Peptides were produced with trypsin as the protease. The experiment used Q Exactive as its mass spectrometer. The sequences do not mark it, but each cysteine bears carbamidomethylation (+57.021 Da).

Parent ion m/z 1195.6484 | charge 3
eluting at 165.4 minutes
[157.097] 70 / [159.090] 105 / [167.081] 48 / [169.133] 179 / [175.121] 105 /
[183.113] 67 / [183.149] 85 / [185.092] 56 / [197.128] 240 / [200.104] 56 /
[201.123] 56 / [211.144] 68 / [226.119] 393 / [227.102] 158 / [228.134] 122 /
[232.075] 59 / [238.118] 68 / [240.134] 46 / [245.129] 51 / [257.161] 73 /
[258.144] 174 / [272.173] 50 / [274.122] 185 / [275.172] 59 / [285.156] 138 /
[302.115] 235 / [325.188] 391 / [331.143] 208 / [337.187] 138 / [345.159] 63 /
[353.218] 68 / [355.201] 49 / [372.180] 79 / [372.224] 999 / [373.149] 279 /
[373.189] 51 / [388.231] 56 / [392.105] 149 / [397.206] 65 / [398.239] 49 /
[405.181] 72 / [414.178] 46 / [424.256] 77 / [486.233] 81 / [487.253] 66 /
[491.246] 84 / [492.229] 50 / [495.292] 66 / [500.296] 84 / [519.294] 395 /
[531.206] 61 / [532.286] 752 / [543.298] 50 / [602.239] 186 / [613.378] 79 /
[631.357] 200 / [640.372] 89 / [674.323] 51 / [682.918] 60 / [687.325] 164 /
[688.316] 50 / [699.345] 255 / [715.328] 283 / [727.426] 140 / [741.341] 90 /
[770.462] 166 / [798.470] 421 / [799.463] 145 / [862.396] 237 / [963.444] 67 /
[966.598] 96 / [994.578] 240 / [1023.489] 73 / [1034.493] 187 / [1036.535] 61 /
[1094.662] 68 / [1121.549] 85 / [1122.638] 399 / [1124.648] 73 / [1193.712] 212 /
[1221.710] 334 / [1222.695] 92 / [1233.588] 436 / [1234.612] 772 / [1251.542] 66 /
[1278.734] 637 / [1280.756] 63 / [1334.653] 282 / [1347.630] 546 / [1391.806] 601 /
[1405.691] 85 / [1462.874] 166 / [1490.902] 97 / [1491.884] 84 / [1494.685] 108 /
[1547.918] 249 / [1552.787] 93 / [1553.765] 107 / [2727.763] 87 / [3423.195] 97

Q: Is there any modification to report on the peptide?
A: No modification to report.

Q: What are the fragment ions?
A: y2-H2O = 257.161 | y2-NH3 = 258.144 | y2 = 275.172 | int(QVG) = 285.156 | int(PVQ) = 325.188 | int(GLC) = 331.143 | int(CAL) = 345.159 | y3-NH3 = 355.201 | y3 = 372.224 | int(CLV) = 373.189 | int(CCA) = 392.105 | int(VLNA) = 398.239 | int(PVLN) = 424.256 | int(CALF) = 492.229 | int(PVLNA) = 495.292 | b4 = 500.296 | y4 = 519.294 | int(PLCC) = 531.206 | int(PLCCA) = 602.239 | b5 = 613.378 | b12-NH3 2+ = 631.357 | int(PLCCAL) = 715.328 | b6 = 727.426 | a7 = 770.462 | b7 = 798.470 | b9 = 994.578 | y8 = 1023.489 | b10 = 1122.638 | a11 = 1193.712 | b11 = 1221.710 | y10 = 1233.588 | b12 = 1278.734 | y11 = 1334.653 | b13 = 1391.806 | y12 = 1405.691 | b14 = 1490.902 | b15 = 1547.918 | y13 = 1552.787

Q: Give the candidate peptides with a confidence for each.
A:
* RFPVLNAPVQVGLVGLCLVFATPLCCALFPQK: 0.99